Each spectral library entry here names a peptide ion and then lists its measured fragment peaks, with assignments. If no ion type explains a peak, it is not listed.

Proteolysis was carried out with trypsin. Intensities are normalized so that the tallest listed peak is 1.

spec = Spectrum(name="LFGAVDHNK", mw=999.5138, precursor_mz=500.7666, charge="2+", mz=[110.071,120.081,129.102,147.111,233.165,261.154,318.180,398.214,513.241,612.304,683.345,740.369,887.437], RelativeIntensity=[0.07,0.31,1.00,0.07,0.15,0.06,0.02,0.05,0.04,0.04,0.03,0.23,0.09], ion=["immonium H","immonium F","y1-H2O","y1","a2","y2","b3","y3","y4","y5","y6","b7","y8"])
Chance of being right: 0.99

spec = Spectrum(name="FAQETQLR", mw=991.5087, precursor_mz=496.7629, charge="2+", mz=[120.081,175.119,191.118,517.311,646.355,756.398,774.413,845.446], RelativeIntensity=[1.00,0.25,0.24,0.18,0.35,0.19,0.48,0.27], ion=["immonium F","y1","a2","y4","y5","y6-H2O","y6","y7"])
Chance of being right: 0.99